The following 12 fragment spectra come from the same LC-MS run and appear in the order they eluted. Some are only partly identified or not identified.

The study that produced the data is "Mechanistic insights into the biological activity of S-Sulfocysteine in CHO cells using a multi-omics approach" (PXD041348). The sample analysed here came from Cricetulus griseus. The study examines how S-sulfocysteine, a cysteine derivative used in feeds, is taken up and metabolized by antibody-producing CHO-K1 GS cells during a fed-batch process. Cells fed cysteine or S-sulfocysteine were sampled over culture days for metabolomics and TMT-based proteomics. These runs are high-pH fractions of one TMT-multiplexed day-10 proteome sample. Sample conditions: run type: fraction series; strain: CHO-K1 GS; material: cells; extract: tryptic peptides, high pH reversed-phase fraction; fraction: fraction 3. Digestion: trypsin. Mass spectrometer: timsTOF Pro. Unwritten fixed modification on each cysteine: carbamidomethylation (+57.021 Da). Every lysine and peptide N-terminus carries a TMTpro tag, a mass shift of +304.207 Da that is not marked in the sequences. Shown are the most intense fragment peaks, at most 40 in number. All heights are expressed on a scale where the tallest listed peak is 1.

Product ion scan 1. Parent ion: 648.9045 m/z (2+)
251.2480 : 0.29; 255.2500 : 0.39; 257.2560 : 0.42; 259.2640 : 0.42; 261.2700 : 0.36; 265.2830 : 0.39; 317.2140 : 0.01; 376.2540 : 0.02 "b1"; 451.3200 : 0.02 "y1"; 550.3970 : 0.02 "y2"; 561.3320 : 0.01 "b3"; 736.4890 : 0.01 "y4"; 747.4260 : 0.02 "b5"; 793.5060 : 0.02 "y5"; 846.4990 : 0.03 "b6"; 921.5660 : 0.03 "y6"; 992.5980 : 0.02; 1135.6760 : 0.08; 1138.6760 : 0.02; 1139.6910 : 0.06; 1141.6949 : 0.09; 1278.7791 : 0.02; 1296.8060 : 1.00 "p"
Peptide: AQGSVVK (90%)
Precursor neutral mass: 1295.794 Da

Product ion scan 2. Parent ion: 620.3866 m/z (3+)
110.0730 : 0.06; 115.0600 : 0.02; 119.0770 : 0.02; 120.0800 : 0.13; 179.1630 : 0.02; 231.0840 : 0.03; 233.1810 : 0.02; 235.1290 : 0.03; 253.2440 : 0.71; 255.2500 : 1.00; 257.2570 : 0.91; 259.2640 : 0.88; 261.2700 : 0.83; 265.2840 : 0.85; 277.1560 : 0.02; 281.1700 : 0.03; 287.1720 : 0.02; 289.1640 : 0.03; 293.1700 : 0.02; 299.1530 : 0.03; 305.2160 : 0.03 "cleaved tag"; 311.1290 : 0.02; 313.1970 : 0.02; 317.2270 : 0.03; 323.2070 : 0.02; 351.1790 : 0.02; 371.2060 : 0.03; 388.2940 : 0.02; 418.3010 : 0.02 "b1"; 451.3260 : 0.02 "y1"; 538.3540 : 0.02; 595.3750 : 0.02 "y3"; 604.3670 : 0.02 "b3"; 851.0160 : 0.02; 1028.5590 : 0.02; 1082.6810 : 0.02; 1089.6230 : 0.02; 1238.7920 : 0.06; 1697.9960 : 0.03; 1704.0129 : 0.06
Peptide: IADKVESGK (90%)
Precursor neutral mass: 1858.138 Da

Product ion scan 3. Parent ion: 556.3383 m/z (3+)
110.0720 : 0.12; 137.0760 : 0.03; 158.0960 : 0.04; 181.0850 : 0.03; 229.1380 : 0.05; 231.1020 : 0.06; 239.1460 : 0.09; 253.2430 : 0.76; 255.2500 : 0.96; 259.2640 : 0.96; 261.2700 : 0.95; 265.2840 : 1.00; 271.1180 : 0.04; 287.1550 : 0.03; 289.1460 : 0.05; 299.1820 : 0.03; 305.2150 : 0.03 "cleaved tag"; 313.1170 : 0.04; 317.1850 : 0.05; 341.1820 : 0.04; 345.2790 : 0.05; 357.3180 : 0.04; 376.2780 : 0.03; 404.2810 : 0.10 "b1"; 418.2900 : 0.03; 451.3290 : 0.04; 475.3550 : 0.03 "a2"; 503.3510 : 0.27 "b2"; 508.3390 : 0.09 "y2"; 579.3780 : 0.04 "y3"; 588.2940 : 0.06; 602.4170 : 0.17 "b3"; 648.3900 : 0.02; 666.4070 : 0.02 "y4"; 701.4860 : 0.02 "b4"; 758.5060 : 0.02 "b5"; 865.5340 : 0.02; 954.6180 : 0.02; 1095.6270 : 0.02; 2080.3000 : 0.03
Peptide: VVVVGDQSAGK (90%)
Precursor neutral mass: 1665.993 Da

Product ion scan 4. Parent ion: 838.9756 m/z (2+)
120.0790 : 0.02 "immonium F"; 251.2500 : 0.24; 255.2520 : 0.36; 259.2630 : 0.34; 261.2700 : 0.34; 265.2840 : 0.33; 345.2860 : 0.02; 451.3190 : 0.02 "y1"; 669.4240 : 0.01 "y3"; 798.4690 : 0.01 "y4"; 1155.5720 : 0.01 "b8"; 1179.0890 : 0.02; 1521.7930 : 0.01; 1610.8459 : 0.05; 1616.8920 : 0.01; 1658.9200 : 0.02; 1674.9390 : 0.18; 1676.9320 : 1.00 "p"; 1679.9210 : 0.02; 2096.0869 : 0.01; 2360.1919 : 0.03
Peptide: GSLTSEEFAK (90%)
Precursor neutral mass: 1675.937 Da

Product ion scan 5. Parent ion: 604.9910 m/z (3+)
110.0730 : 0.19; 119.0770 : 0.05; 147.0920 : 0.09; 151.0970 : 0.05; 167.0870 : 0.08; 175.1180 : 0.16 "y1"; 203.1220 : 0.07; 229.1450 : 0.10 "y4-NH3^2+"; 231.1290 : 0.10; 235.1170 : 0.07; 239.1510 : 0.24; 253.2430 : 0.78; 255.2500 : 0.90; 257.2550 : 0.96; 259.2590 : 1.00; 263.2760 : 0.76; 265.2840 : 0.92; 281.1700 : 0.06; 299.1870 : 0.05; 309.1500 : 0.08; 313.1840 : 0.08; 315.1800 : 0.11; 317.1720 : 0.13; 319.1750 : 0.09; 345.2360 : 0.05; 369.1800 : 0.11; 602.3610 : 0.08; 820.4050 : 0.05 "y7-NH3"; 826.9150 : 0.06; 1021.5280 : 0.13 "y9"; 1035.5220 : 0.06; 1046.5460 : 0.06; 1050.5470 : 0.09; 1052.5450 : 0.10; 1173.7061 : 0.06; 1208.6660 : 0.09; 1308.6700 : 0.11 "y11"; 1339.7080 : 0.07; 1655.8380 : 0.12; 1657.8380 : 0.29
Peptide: AEMRPSFSELVSR (90%)
Precursor neutral mass: 1811.951 Da

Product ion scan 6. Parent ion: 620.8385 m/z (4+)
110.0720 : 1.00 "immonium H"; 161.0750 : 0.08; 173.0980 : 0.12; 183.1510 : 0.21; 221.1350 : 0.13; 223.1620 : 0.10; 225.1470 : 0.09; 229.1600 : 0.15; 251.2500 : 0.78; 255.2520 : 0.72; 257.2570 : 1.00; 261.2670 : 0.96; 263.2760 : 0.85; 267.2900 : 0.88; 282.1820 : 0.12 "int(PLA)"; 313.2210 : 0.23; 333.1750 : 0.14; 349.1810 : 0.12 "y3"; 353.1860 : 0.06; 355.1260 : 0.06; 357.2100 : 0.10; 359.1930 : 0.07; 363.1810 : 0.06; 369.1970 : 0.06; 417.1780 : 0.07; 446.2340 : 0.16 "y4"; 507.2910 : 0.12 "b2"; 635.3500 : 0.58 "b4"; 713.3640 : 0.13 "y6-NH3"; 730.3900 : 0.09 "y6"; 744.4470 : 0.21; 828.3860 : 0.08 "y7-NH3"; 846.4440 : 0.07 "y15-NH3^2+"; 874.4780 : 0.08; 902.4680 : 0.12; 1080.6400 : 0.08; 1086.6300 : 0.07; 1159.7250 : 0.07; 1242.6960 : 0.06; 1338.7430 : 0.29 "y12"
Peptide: MAAGHELQPLAIVDQRPSSR (90%)
Precursor neutral mass: 2479.325 Da

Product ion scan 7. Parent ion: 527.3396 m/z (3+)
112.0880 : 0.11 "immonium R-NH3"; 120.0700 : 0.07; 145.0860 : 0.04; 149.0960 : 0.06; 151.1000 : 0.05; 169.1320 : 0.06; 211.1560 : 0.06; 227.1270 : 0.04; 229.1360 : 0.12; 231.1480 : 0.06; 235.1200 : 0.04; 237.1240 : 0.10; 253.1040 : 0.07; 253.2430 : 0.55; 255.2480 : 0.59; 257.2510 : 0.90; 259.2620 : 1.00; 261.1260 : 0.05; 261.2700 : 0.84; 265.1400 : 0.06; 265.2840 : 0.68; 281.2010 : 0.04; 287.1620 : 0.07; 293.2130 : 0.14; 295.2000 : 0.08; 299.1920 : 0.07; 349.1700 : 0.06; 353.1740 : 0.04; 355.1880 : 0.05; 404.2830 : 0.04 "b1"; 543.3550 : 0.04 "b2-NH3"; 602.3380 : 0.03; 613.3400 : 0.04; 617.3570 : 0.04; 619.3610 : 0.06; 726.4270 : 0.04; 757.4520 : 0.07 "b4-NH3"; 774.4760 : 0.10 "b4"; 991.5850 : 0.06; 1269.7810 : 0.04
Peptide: VRVDILEK (90%)
Precursor neutral mass: 1578.997 Da

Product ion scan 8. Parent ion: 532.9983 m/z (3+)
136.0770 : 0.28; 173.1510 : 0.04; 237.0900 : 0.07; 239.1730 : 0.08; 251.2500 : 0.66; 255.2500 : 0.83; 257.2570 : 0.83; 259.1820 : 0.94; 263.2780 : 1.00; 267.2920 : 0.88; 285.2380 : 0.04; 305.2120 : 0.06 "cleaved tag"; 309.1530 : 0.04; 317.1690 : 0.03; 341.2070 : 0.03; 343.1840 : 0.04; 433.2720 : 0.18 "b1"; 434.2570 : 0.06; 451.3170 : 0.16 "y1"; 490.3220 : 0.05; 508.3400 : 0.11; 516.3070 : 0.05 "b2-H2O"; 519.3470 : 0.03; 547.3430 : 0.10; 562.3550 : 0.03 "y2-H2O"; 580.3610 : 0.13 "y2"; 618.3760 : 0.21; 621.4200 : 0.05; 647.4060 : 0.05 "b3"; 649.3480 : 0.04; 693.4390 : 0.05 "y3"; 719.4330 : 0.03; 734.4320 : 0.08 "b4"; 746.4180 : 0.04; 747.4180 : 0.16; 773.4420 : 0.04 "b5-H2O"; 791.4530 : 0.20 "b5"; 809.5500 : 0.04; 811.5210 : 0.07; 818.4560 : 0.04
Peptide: QTISGILEK (90%)
Precursor neutral mass: 1595.973 Da

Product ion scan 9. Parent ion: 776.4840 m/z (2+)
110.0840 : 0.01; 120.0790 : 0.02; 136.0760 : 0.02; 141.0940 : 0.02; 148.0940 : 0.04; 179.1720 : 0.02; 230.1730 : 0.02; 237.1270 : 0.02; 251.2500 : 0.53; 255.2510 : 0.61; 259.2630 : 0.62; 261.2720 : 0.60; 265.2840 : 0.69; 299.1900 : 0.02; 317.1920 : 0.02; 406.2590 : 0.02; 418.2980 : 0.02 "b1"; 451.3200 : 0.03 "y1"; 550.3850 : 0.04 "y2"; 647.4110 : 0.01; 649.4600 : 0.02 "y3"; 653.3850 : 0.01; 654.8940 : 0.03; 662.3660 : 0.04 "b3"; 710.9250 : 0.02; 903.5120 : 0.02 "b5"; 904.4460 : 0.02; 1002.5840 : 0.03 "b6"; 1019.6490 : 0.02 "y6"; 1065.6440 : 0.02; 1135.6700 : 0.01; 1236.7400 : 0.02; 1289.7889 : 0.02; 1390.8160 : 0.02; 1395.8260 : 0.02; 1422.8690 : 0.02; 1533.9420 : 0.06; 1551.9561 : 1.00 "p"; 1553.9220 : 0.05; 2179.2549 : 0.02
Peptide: IDELQVVK (90%)
Precursor neutral mass: 1550.953 Da

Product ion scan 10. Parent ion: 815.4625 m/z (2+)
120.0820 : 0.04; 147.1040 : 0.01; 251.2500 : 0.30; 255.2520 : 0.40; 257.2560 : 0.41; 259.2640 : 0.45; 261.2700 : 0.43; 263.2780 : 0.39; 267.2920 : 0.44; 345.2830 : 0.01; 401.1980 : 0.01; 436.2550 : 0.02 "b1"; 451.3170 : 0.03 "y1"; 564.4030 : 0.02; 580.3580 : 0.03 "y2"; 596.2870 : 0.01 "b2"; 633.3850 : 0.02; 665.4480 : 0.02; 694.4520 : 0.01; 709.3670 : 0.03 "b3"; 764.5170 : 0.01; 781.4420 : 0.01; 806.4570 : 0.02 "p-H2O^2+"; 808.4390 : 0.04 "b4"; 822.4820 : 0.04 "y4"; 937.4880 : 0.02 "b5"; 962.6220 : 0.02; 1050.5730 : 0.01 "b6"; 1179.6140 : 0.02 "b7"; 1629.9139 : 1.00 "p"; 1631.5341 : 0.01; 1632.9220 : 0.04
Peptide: MCLVEIEK (90%)
Precursor neutral mass: 1628.910 Da

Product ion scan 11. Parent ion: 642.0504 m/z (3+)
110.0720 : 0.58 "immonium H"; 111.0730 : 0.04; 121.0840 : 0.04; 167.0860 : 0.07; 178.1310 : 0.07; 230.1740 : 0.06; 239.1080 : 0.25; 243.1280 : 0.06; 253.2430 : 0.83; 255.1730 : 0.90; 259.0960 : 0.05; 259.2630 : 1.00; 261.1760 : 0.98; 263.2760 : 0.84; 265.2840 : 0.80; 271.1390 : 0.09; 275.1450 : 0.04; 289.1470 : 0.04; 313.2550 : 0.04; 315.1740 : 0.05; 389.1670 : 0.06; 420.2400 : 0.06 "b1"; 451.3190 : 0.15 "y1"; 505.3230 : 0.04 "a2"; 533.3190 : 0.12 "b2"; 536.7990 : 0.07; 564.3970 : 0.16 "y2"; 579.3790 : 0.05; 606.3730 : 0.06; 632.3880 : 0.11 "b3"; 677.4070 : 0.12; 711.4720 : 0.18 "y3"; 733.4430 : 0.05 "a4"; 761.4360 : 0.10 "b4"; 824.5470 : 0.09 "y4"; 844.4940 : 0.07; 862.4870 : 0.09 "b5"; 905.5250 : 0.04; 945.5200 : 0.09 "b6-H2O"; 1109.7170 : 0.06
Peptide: DLVETTHLFLK (99%)
Precursor neutral mass: 1923.129 Da

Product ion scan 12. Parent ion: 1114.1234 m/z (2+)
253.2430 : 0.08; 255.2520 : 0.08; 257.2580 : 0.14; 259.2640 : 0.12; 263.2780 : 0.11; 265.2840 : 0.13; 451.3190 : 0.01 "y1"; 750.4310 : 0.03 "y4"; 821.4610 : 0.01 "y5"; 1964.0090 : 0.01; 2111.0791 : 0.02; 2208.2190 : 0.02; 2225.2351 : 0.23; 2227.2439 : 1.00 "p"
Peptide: LSVFSAVDSPVAPSDK (60%)
Precursor neutral mass: 2226.232 Da